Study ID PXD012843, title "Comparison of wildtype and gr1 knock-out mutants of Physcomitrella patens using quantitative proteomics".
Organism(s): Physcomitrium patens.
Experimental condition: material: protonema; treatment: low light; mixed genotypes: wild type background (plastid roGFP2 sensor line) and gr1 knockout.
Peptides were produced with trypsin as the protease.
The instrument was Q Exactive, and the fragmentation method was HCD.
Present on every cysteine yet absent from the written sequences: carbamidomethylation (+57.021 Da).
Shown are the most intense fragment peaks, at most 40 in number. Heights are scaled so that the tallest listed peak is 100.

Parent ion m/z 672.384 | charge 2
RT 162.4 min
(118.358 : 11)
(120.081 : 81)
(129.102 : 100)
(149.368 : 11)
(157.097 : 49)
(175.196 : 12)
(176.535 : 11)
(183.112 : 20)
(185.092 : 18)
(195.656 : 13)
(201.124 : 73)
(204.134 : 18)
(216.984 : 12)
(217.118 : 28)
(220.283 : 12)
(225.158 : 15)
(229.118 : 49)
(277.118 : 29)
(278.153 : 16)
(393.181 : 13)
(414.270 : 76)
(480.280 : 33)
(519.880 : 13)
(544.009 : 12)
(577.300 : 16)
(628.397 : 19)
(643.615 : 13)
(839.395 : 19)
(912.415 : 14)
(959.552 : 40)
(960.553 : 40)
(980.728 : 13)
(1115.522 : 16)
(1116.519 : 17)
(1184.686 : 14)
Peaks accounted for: 204.134 [y2+]; 414.270 [y4+]; 628.397 [y6+]; 959.552 [y9+]; 480.280 [y9++]; 157.097 [b2+]; 129.102 [a2+]; 185.092 [int(PS)]; 201.124 [int(LD-CO)]; 229.118 [int(LD)]; 120.081 [imm F]; 960.553 [y9+ M+1]
What it could be:
  GVLDPSFTLPIGK, 90%
Species: Physcomitrium patens | Precursor neutral mass: 1342.753 Da | Order not shown by the fragments: G1-V2, L3-D4, P5-F7, T8-L9, P10-I11, G12-K13